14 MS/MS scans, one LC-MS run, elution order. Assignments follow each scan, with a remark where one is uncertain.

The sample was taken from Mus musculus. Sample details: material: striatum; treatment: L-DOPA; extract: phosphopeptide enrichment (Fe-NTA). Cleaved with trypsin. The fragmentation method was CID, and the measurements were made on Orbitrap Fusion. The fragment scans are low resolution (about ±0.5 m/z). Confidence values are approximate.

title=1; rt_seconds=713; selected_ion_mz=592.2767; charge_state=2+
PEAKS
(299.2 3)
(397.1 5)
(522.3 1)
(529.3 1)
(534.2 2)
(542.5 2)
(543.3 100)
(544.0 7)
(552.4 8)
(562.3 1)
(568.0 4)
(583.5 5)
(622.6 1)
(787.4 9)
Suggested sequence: [+229.1629]-S[+79.9663]PQHYSR, 0.25
Ion assignments: y6 (787.4), b1 (397.1), p-H3PO4^2 (543.3), p-H2O^2 (583.5)

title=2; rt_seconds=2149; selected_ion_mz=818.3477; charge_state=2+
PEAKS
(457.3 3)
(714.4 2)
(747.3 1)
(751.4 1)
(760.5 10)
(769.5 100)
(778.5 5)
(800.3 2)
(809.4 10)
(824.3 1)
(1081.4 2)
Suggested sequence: [+229.1629]-TGS[+79.9663]QEGTSMEGSR, 0.40; alternatively [+229.1629]-T[+79.9663]GSQEGTSMEGSR, 0.15
Same sequence; the site is what is uncertain.
Ion assignments for the first candidate: b3-H3PO4 (457.3), b5-H3PO4 (714.4), p-H3PO4^2 (769.5), p-H2O^2 (809.4)

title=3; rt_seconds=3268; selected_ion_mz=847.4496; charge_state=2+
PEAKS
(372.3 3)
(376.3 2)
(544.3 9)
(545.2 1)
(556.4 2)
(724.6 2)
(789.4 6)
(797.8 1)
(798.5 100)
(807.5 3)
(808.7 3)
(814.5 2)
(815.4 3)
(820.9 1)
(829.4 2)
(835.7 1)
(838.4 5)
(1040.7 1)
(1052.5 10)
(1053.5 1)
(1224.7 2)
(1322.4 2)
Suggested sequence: [+229.1629]-AAPSPASTAS[+79.9663]PAK[+229.1629], 0.55; alternatively [+229.1629]-AAPSPAS[+79.9663]TASPAK[+229.1629], 0.15; alternatively [+229.1629]-AAPSPAST[+79.9663]ASPAK[+229.1629], 0.10
Same sequence; the site is what is uncertain.
Ion assignments for the first candidate: y1 (376.3), y3 (544.3), b2 (372.3), b4 (556.4), y9-H3PO4 (1040.7), y11-H3PO4 (1224.7), b10-H3PO4 (1052.5), p-H3PO4^2 (798.5), p-H2O^2 (838.4), y3 M+1 (545.2), b10-H3PO4 M+1 (1053.5)

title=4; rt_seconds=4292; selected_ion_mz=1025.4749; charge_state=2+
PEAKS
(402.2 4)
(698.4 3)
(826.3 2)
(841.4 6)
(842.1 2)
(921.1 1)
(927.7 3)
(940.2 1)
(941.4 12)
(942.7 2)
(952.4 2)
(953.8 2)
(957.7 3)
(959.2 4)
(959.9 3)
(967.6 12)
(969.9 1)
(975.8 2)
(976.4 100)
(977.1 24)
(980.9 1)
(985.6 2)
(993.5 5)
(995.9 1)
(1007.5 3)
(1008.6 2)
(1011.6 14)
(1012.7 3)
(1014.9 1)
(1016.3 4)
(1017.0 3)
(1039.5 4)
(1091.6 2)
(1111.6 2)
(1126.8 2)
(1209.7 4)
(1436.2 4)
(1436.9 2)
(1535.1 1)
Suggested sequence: [+229.1629]-GDQVS[+79.9663]QN[+0.9840]GLPAEQGSPR, 0.70
Ion assignments: y8 (841.4), y10 (1011.6), b2 (402.2), b7 (1039.5), b9 (1209.7), y10-H2O (993.5), b5-H3PO4 (698.4), b7-H3PO4 (941.4), b9-H3PO4 (1111.6), p-H3PO4^2 (976.4), y10 M+1 (1012.7)

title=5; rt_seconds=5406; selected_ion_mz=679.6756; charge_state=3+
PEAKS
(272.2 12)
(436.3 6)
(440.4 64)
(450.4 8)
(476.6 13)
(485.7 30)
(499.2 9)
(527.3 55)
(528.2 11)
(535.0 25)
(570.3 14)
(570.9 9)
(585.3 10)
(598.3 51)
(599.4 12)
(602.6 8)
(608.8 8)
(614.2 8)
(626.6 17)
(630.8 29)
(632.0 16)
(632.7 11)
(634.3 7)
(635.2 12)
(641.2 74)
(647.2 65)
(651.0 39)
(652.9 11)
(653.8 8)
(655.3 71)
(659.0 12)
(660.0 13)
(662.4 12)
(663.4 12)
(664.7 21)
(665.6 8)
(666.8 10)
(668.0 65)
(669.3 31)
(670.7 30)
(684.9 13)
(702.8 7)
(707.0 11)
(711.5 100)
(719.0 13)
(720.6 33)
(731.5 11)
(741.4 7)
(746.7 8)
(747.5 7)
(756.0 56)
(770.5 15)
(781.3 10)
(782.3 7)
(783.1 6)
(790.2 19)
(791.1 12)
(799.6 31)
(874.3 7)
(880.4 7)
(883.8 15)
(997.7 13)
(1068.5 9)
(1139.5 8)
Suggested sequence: [+229.1629]-SVS[+79.9663]PPGYAAQTAASPAPR, 0.75; alternatively [+229.1629]-SVSPPGY[+79.9663]AAQTAASPAPR, 0.05; alternatively [+229.1629]-S[+79.9663]VSPPGYAAQTAASPAPR, 0.05
Same sequence; the site is what is uncertain.
Ion assignments for the first candidate: y2 (272.2), y4 (440.4), y5 (527.3), y6 (598.3), y7 (669.3), y8 (770.5), y12^2 (602.6), y13^2 (630.8), b8 (1068.5), b9 (1139.5), b9^2 (570.3), b10^2 (634.3), b11^2 (684.9), b12^2 (720.6), b13^2 (756.0), b14^2 (799.6), y9-H2O (880.4), y15-H2O^2 (719.0), b10-H3PO4^2 (585.3), b12-H2O^2 (711.5), b13-H3PO4^2 (707.0), b16-H2O^2 (874.3), y10^2 or b8-H3PO4^2 (485.7), p-H3PO4^3 (647.2), y5 M+1 (528.2), y6 M+1 (599.4)

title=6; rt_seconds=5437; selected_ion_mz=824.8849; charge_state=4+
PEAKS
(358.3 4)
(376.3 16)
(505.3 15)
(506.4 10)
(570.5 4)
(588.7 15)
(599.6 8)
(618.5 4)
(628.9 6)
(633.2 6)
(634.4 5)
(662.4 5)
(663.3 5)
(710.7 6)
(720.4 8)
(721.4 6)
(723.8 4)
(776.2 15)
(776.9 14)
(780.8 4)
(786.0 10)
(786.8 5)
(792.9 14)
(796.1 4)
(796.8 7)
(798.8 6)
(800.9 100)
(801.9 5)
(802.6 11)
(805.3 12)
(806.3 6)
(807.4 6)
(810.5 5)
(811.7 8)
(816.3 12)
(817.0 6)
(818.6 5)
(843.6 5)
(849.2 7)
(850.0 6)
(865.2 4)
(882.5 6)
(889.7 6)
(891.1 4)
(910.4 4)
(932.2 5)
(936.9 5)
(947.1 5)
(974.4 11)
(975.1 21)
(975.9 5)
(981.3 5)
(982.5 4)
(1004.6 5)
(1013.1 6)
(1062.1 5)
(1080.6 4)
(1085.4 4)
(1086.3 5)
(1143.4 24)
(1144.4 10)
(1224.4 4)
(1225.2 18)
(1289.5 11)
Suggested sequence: [+229.1629]-QK[+229.1629]PENAAGS[+79.9663]PDEEDYDYESQEK[+229.1629], 0.95
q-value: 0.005; Stretches of unproven order: Q1-D16, Y17-E18, S19-Q20
Ion assignments: y1 (376.3), y2 (505.3), y4 (720.4), b16^2 (1143.4), b18^2 (1289.5), b9-H3PO4^2 (662.4)

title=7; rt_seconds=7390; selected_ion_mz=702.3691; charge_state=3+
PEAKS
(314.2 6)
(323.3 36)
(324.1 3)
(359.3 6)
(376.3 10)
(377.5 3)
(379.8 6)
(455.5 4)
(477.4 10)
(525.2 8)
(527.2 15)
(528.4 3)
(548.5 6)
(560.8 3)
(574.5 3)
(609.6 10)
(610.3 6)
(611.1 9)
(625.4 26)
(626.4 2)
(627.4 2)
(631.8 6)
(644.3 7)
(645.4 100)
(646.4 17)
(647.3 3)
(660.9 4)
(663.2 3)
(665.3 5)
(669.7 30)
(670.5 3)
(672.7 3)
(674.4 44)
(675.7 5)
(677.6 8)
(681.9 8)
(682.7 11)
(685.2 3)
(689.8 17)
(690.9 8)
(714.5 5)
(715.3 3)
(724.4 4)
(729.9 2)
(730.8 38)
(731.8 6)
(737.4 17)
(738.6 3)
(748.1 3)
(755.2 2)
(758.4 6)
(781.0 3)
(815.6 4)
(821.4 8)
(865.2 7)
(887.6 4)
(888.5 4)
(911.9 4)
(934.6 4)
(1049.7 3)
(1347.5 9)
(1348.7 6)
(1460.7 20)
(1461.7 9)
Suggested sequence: [+229.1629]-EPAPLN[+0.9840]GS[+79.9663]AAELPATK[+229.1629], 0.90
Stretches of unproven order: E1-A3, P4-L5, N6-A9
Ion assignments: y1 (376.3), y2 (477.4), y3 (548.5), y4 (645.4), y4^2 (323.3), y5^2 (379.8), y6 (887.6), b3 (527.2), b5 (737.4), b9^2 (574.5), b10^2 (609.6), b11 (1347.5), b11^2 (674.4), b12 (1460.7), b9-H3PO4 (1049.7), b9-H3PO4^2 (525.2), b10-H3PO4^2 (560.8), b11-H3PO4^2 (625.4), b11-H2O^2 (665.3), b12-H3PO4^2 (681.9), b12^2 or b13-H3PO4^2 (730.8), p-H3PO4^3 (669.7), y1 M+1 (377.5), b3 M+1 (528.4), y4 M+1 (646.4), b12 M+1 (1461.7)

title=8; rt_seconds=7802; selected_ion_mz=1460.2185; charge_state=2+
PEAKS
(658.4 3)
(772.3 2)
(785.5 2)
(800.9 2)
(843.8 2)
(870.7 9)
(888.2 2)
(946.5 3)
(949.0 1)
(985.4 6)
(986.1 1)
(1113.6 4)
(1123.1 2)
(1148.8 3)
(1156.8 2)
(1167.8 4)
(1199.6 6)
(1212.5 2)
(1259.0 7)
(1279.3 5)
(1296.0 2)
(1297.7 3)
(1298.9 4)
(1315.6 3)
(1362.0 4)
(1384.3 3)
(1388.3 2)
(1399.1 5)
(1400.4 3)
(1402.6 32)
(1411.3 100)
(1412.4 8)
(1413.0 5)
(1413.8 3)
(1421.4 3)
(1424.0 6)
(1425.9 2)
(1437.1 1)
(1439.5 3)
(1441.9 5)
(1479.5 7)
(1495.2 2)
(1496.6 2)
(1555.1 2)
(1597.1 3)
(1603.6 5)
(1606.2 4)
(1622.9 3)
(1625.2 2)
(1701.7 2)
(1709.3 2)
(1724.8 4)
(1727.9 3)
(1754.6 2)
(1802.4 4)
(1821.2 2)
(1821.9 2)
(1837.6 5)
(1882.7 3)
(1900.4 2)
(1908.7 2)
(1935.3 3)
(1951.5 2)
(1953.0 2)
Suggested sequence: [+229.1629]-AQTQPDDQAIQAGS[+79.9663]TQGLQEGVLVR, 0.75; alternatively [+229.1629]-AQTQPDDQAIQAGST[+79.9663]QGLQEGVLVR, 0.15
Same sequence; the site is what is uncertain.
Ion assignments for the first candidate: y11 (1199.6), b4 (658.4), b6 (870.7), b7 (985.4), b8 (1113.6), b10 (1297.7), b12 (1496.6), b15 (1821.9), b9-NH3 (1167.8), p-H3PO4^2 (1411.3)

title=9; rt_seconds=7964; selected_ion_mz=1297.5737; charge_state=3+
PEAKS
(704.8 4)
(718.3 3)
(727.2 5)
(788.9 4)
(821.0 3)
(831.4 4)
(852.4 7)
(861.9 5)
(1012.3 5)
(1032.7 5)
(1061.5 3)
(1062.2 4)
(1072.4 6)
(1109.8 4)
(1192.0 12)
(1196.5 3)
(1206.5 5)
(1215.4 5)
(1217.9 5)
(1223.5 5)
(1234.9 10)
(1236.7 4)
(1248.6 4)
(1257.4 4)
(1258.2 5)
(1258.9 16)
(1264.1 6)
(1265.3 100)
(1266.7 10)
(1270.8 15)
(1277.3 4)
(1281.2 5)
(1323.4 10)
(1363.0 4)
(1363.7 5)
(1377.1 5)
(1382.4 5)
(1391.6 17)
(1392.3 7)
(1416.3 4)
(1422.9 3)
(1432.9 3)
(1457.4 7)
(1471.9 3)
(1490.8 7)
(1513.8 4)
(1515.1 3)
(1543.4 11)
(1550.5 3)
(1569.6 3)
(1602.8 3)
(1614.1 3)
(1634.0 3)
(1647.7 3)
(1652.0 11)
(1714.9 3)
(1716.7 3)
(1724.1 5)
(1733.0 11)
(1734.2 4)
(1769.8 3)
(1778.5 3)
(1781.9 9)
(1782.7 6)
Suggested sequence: [+229.1629]-VPTEEEDGS[+79.9663]SLEADMEC[+57.0215]PNQRPTESSDVDK[+229.1629] as its M+1 isotope, 0.25; alternatively [+229.1629]-VPTEEEDGSS[+79.9663]LEADMEC[+57.0215]PNQRPTESSDVDK[+229.1629] as its M+1 isotope, 0.25; alternatively [+229.1629]-VPT[+79.9663]EEEDGSSLEADMEC[+57.0215]PNQRPTESSDVDK[+229.1629] as its M+1 isotope, 0.20
Same sequence; the site is what is uncertain.
Ion assignments for the first candidate: y9 (1206.5), y11 (1490.8), y16^2 (1061.5), y28^2 (1733.0), b22^2 (1391.6), y20-H2O^2 (1266.7), b24-H3PO4^2 (1457.4)

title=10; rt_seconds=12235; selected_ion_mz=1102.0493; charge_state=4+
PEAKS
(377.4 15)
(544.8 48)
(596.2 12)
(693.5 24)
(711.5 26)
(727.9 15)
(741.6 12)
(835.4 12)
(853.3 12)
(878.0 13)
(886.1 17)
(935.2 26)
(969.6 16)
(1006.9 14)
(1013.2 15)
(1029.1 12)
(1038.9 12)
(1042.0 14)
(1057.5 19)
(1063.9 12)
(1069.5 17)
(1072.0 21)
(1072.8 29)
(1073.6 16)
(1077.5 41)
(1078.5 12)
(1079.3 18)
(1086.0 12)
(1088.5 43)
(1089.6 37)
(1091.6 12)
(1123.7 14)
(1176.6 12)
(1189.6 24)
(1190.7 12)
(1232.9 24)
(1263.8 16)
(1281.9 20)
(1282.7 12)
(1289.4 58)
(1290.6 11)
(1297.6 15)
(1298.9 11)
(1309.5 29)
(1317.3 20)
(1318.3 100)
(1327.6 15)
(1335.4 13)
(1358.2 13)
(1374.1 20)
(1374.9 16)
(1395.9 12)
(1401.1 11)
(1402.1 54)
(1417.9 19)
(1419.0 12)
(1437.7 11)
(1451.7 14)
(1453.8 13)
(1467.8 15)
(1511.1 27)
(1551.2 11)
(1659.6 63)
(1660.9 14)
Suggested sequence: [+229.1629]-FPPGLEVAEQSSGELGPGNEPAAHSLWDLTPLS[+79.9663]PAPLASR as its M+1 isotope, 0.80; alternatively [+229.1629]-FPPGLEVAEQSSGELGPGN[+0.9840]EPAAHSLWDLTPLS[+79.9663]PAPLASR, 0.05
A deamidated peptide is hard to tell from a heavier isotope of the unmodified one.
Ion assignments for the first candidate: y7 (711.5), y10 (1088.5), y10^2 (544.8), y11 (1189.6), y13 (1417.9), y24^2 (1289.4), y29^2 (1511.1), y31^3 (1079.3), b1 (377.4), b5 (741.6), b7 (969.6), b10 (1297.6), b23^2 (1232.9), b26^2 (1401.1), y11-H3PO4 (1091.6), b12-H2O (1453.8), p-H3PO4^4 (1077.5), y10 M+1 (1089.6), y11 M+1 (1190.7), y13 M+1 (1419.0)

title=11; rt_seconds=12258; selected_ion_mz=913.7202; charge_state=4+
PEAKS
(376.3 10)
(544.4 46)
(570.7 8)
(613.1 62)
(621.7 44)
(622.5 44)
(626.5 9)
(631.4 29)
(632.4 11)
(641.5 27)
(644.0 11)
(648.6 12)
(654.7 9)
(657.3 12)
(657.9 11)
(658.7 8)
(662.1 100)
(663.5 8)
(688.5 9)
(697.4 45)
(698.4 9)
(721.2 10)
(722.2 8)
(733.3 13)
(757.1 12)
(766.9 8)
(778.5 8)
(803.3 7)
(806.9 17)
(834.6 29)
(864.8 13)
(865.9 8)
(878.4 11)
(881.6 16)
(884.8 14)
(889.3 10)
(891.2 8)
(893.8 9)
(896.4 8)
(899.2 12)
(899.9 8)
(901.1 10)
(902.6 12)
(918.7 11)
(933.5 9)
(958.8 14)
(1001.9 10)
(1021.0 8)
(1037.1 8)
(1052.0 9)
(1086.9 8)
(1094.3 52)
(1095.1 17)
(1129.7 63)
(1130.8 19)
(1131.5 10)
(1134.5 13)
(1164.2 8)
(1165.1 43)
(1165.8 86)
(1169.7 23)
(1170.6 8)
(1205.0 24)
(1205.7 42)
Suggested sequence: [+229.1629]-GASPVPESSLTADLLSVDAFAAPS[+79.9663]PASTASPAK[+229.1629] as its M+1 isotope, 0.50; alternatively [+229.1629]-GASPVPESSLTADLLSVDAFAAPSPAS[+79.9663]TASPAK[+229.1629] as its M+1 isotope, 0.20; alternatively [+229.1629]-GASPVPESSLTADLLSVDAFAAPSPAST[+79.9663]ASPAK[+229.1629] as its M+1 isotope, 0.05
Same sequence; the site is what is uncertain.
Ion assignments for the first candidate: y1 (376.3), y3 (544.4), y4 (631.4), y6 (803.3), y11^2 (662.1), y12^2 (697.4), b5 (641.5), b16^2 (878.4), b20^2 (1094.3), b21^2 (1129.7), b22^2 (1165.1), y11-H3PO4^2 (613.1), y12-H3PO4^2 (648.6), b17-H2O^2 (918.7), y16^2 or y17-H3PO4^2 (899.9), p-H3PO4^4 (889.3), y4 M+1 (632.4)

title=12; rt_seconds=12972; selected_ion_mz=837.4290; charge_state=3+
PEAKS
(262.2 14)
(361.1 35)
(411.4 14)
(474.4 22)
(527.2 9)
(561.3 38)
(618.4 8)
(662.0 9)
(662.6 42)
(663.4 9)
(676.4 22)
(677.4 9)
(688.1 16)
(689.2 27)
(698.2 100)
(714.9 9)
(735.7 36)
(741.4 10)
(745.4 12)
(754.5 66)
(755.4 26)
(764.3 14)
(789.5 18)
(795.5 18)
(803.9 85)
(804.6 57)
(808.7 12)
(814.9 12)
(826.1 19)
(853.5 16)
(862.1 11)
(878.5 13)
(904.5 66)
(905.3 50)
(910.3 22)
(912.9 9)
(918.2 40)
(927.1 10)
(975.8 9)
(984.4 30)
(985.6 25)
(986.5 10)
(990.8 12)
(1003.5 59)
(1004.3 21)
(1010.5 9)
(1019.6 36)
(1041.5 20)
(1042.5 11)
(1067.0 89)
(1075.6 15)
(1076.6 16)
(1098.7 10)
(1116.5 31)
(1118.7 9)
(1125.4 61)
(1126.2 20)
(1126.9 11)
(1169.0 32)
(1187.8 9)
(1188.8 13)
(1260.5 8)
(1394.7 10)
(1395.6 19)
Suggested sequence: [+229.1629]-T[+79.9663]PESFLGPNAALVDLDSLVSR, 0.80; alternatively [+229.1629]-TPES[+79.9663]FLGPNAALVDLDSLVSR, 0.15
Same sequence; the site is what is uncertain.
Ion assignments for the first candidate: y2 (262.2), y3 (361.1), y4 (474.4), y5 (561.3), y6 (676.4), y7 (789.5), y8 (904.5), y9 (1003.5), y14^2 (735.7), y15^2 (764.3), b6 (984.4), b10^2 (662.6), b11 (1394.7), b11^2 (698.2), b12^2 (754.5), b13^2 (803.9), b15^2 (918.2), b16^2 (975.8), b18^2 (1075.6), b19^2 (1125.4), b20^2 (1169.0), b12-H2O^2 (745.4), b7 or y20-H2O^2 (1041.5), y10 or b19-H2O^2 (1116.5), y6 M+1 (677.4)

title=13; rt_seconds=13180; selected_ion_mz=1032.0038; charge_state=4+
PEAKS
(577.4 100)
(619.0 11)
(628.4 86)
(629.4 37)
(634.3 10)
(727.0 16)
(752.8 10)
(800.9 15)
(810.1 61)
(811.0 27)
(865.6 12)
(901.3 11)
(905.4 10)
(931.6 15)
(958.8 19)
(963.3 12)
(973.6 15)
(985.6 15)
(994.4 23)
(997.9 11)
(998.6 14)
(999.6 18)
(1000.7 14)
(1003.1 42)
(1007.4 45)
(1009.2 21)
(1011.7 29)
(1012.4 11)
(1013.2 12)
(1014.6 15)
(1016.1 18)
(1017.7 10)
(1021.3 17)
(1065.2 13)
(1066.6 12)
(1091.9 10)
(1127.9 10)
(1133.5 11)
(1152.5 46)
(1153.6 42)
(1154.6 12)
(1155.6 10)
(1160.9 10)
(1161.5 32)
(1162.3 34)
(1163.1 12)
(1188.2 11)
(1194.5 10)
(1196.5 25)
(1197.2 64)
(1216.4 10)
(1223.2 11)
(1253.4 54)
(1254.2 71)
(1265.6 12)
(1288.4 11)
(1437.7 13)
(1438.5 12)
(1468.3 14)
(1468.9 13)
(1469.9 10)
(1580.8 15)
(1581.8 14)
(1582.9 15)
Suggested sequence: [+229.1629]-TLYEEAEEASDISQQVANLAISPTT[+79.9663]PGPSWPGDALR as its M+2 isotope, 0.40; alternatively [+229.1629]-TLYEEAEEASDISQQVANLAIS[+79.9663]PTTPGPSWPGDALR as its M+2 isotope, 0.35; alternatively [+229.1629]-TLYEEAEEASDISQQVANLAISPT[+79.9663]TPGPSWPGDALR as its M+2 isotope, 0.05
Same sequence; the site is what is uncertain.
Ion assignments for the first candidate: y6 (628.4), y8 (901.3), y9 (998.6), y11 (1152.5), y15^2 (810.1), y18^2 (958.8), b5 (865.6), b8 (1194.5), b9 (1265.6), b12 (1580.8), b19^2 (1161.5), b20^2 (1196.5), b21^2 (1253.4), p-H3PO4^4 (1007.4), y6 M+1 (629.4), y11 M+1 (1153.6), b12 M+1 (1581.8)

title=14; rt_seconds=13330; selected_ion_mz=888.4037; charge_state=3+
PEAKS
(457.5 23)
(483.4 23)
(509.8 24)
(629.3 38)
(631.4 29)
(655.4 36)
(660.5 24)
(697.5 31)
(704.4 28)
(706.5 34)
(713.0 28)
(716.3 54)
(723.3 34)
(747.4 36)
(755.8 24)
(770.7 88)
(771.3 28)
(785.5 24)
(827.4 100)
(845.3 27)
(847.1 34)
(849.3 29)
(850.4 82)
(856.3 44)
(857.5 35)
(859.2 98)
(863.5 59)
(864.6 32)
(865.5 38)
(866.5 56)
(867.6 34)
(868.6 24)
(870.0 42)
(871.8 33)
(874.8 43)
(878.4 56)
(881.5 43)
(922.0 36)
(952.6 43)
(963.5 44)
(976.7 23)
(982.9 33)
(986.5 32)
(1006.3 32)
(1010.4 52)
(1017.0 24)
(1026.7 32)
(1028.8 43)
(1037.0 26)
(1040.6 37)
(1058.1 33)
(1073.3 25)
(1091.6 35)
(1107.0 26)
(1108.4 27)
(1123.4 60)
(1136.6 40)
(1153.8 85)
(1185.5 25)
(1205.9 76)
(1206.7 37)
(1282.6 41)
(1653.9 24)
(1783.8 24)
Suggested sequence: [+229.1629]-ASSPPY[+79.9663]GALEEELEPEPSAFSF, 0.70; alternatively [+229.1629]-ASS[+79.9663]PPYGALEEELEPEPSAFSF, 0.15
Same sequence; the site is what is uncertain.
Ion assignments for the first candidate: y6 (655.4), y8 (881.5), y9 (1010.4), y10 (1123.4), b8 (1040.6), b10 (1282.6), b11^2 (706.5), b12^2 (771.3), b13 (1653.9), b13^2 (827.4), b20^2 (1205.9), b11-H2O^2 (697.5)